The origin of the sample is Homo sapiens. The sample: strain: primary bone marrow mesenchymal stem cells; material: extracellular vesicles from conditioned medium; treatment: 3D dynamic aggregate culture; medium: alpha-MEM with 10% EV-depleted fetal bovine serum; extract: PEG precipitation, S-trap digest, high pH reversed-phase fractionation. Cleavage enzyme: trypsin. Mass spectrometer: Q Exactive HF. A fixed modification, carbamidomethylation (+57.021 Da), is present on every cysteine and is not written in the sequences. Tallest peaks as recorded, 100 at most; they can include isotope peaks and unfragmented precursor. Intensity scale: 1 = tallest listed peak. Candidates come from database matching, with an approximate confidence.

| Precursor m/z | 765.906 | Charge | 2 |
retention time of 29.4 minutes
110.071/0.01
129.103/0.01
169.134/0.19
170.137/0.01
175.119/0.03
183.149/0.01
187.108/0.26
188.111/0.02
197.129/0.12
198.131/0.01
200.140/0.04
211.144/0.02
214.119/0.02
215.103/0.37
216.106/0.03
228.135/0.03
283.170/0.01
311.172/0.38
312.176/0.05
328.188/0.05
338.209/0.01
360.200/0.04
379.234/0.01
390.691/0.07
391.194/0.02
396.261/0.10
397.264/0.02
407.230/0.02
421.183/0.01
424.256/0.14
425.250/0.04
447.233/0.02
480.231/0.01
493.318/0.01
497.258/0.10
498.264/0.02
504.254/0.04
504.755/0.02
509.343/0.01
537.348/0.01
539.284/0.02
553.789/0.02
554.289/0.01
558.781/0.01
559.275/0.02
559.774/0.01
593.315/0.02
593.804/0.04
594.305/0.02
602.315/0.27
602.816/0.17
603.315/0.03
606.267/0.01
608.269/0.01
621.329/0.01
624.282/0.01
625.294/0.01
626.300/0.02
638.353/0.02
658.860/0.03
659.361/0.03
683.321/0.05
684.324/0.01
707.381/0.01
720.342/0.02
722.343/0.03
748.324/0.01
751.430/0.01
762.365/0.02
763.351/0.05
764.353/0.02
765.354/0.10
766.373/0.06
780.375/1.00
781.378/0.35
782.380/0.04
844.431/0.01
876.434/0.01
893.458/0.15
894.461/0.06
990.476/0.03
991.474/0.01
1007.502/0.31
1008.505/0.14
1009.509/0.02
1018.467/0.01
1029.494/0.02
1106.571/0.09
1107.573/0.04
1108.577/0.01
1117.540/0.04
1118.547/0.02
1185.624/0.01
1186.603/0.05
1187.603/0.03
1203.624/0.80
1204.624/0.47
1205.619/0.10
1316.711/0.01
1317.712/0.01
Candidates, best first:
1) DVIPVNLPGEHGQR: confident, 99%
PTMs: none; Chemical formula: C66H107N21O21; Theoretical neutral mass: 1529.7950 Da; Intensity explained: 91%; Backbone bonds with an ion: 11 of 13; Protein: Fibronectin (FN1, P02751); Measured neutral mass: 1529.797 Da; Peptide ends: one end was not made by the enzyme; Residues the ladder does not order: D1-V2, G12-Q13
Fragment matches:
| m/z | ion |
|---|---|
| 780.375 | y7 |
| 1203.624 | y11 |
| 1204.624 | y11 isotope |
| 311.172 | internal PVN |
| 215.103 | b2 |
| 781.378 | y7 isotope |
| 1007.502 | y9 |
| 602.315 | y11(2+) |
| 187.108 | a2 |
| 169.134 | internal PV-28 |
| 602.816 | y11(2+) isotope |
| 893.458 | y8 |
| 1008.505 | y9 isotope |
| 424.256 | internal IPVN |
| 197.129 | internal PV |
| 497.258 | y4 |
| 1205.619 | y11 2nd isotope |
| 1106.571 | y10 |
| 390.691 | y7(2+) |
| 894.461 | y8 isotope |
| 1186.603 | y11-17 |
| 328.188 | b3 |
| 683.321 | y6 |
| 312.176 | internal PVN isotope |
| 763.351 | y7-17 |
| 1107.573 | y10 isotope |
| 200.140 | internal NL-28 |
| 504.254 | y9(2+) |
| 782.380 | y7 2nd isotope |
| 593.804 | y11-17(2+) |
| 360.200 | y3 |
| 658.860 | y12(2+) |
| 603.315 | y11(2+) 2nd isotope |
| 175.119 | y1 |
| 990.476 | y9-17 |
| 216.106 | b2 isotope |
| 1187.603 | y11-17 isotope |
| 659.361 | y12(2+) isotope |
| 228.135 | internal NL |
| 391.194 | y7(2+) isotope |
| 1009.509 | y9 2nd isotope |
| 593.315 | y11-18(2+) |
| 407.230 | b4-18 |
| 553.789 | y10(2+) |
| 594.305 | y11-17(2+) isotope |
| 762.365 | y7-18 |
| 504.755 | y9(2+) isotope |
| 638.353 | b6 |
| 764.353 | y7-17 isotope |
| 498.264 | y4 isotope |
| 211.144 | internal IP |
| 447.233 | y8(2+) |
| 214.119 | internal VN |
| 626.300 | y5 |
| 188.111 | a2 isotope |
| 110.071 | imm. H |
| 554.289 | y10(2+) isotope |
| 684.324 | y6 isotope |
| 1316.711 | y12 |
| 1185.624 | y11-18 |
| 991.474 | y9-17 isotope |
| 1108.577 | y10 2nd isotope |
| 751.430 | b7 |
| 621.329 | b6-17 |
| 170.137 | internal PV-28 isotope |
| 421.183 | internal PGEH |
| 1317.712 | y12 isotope |
| 198.131 | internal PV isotope |
| 606.267 | internal PGEHGQ |
| 183.149 | internal IP-28 |
| 480.231 | y4-17 |
| 876.434 | y8-17 |